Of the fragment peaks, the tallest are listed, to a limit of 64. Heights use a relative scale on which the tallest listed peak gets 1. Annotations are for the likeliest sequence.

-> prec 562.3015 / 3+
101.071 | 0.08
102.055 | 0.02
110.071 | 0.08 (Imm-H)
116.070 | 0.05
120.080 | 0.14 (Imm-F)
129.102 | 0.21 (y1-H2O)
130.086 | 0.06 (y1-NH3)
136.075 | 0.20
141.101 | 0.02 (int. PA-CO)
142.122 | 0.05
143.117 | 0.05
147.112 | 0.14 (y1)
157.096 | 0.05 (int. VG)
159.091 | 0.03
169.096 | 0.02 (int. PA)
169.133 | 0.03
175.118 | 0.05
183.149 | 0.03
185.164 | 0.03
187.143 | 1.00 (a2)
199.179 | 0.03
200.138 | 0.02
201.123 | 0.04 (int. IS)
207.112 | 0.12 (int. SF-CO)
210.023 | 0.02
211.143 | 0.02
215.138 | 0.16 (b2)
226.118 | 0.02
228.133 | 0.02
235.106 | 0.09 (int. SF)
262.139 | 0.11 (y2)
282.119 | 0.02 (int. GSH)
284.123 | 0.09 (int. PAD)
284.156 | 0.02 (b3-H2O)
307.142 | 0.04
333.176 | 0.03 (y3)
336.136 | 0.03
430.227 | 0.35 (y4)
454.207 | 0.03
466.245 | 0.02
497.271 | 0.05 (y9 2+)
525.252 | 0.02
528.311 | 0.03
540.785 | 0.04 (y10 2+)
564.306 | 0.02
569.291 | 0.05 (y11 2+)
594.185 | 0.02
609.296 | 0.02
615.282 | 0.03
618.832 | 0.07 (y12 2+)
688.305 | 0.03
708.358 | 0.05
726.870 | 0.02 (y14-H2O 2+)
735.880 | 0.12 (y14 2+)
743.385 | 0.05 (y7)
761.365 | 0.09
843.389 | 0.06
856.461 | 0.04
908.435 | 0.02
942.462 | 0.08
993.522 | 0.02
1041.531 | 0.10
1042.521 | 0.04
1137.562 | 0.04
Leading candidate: TISFVGSHLDVVPADK (near certain)
Mods: none | Formula: C76H121N19O24 | Precursor error: -0.3 ppm | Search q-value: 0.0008 | Protein match: Acetylornithine deacetylase (argE, P54638) | Protein positions: 96-111 | Organism: Dictyostelium discoideum | Measured neutral mass: 1683.883 Da

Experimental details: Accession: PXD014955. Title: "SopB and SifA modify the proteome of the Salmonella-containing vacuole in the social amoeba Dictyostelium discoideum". The study's record names Dictyostelium discoideum and Salmonella enterica subsp. enterica serovar Typhimurium str. 14028S. Conditions of this sample: fraction: gel slice 5. Proteins were subjected to digestion with trypsin. Setup: Q Exactive, HCD.